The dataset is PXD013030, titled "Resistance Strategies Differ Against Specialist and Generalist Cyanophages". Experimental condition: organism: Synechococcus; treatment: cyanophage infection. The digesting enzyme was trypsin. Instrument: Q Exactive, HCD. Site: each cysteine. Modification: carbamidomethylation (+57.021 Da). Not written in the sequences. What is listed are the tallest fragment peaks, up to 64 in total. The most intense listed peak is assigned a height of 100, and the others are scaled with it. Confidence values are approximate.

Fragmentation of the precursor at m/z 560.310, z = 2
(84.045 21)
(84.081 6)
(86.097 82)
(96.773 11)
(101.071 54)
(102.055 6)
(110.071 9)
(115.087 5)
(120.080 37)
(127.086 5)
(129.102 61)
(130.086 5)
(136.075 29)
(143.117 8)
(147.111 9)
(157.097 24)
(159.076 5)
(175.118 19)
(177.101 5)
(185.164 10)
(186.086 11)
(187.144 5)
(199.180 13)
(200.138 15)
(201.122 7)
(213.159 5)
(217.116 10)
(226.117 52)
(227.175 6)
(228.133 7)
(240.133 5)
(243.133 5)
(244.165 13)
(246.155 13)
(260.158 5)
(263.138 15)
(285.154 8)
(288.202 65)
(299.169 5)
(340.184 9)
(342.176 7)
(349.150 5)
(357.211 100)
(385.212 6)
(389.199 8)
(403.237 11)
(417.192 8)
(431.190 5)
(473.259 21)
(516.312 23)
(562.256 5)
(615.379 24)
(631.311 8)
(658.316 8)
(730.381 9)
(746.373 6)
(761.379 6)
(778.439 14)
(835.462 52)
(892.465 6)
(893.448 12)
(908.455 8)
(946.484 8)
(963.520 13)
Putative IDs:
1. GVQGYVLDLR, 0.99
Calculated monoisotopic mass: 1118.6084 Da
Explained intensity: 55%
Bond coverage: 7 of 9
Annotated peaks: 84.045: imm Q-17, 86.097: imm L/I, 101.071: imm Q, 129.102: a2, 136.075: imm Y, 157.097: b2, 175.118: y1, 185.164: int. VL-28, 186.086: int. QG, 200.138: int. VQ-28, 213.159: int. VL, 228.133: int. VQ, 263.138: int. YV, 285.154: b3, 288.202: y2, 342.176: b4, 349.150: int. QGY, 473.259: y8-18^2+, 516.312: y4, 615.379: y5, 778.439: y6, 835.462: y7, 963.520: y8